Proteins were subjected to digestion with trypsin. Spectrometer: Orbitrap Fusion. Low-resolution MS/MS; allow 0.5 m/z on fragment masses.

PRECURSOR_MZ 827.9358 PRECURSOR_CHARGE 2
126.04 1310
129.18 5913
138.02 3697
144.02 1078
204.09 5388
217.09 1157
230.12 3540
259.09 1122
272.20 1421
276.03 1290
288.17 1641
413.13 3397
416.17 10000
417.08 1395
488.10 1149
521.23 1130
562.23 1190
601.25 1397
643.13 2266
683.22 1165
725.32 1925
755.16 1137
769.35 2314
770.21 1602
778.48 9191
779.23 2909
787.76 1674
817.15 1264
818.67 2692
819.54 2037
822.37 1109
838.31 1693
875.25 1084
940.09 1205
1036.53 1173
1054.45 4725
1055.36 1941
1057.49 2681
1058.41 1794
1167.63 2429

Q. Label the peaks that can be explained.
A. 276.03: y2, 413.13: y3, 725.32: y6, 838.31: y7, 1054.45: y9, 1167.63: y10, 230.12: b2, 488.10: b4, 601.25: b5, 129.18: y1-H2O, 259.09: y2-NH3, 1036.53: y9-H2O, 818.67: precursor-H2O 2+, 1055.36: y9 iso1

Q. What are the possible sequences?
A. TKEELSELQAIHEK
Conf.: very strong
Could also be: none in contention